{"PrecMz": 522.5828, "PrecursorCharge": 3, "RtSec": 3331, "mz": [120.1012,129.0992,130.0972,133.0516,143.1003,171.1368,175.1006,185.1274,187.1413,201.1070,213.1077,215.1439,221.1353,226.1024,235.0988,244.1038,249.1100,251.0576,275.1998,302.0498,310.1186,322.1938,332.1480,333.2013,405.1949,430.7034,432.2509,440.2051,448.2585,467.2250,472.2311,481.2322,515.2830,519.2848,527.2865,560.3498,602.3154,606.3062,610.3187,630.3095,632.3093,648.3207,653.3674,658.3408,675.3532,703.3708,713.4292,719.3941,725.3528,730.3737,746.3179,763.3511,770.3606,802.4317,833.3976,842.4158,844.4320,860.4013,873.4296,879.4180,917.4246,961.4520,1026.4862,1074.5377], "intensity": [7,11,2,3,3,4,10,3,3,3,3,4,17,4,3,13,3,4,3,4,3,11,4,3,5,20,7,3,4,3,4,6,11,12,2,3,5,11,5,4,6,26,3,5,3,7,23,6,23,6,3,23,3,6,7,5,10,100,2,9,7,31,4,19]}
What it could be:
1) TFDQLTPDESKER (0.99)
Mods: none; Formula: C66H104N18O26; Calculated mass: 1564.7369 Da; Precursor error: -6.6 ppm; Matched intensity: 45%; Bond coverage: 7 of 12; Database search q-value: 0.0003; Protein match: Reticulocalbin-1 (RCN1, Q15293); Protein's organism: Homo sapiens
Peaks accounted for: 430.7034 y(7)^2+, 432.2509 y(3), 472.2311 y(8)-H2O^2+, 481.2322 y(8)^2+, 519.2848 y(4), 630.3095 y(5)-H2O, 648.3207 y(5), 746.3179 y(6)-NH3, 763.3511 y(6), 860.4013 y(7), 961.4520 y(8), 1074.5377 y(9)

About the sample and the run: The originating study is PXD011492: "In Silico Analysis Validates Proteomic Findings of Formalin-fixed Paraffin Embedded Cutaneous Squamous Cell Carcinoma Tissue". The sample under study is from Homo sapiens. The sample: material: skin tissue, formalin-fixed paraffin-embedded, laser-capture microdissected; clinical group: cutaneous squamous cell carcinoma tumor. The proteins had been digested by trypsin. The spectra were recorded on LTQ Orbitrap.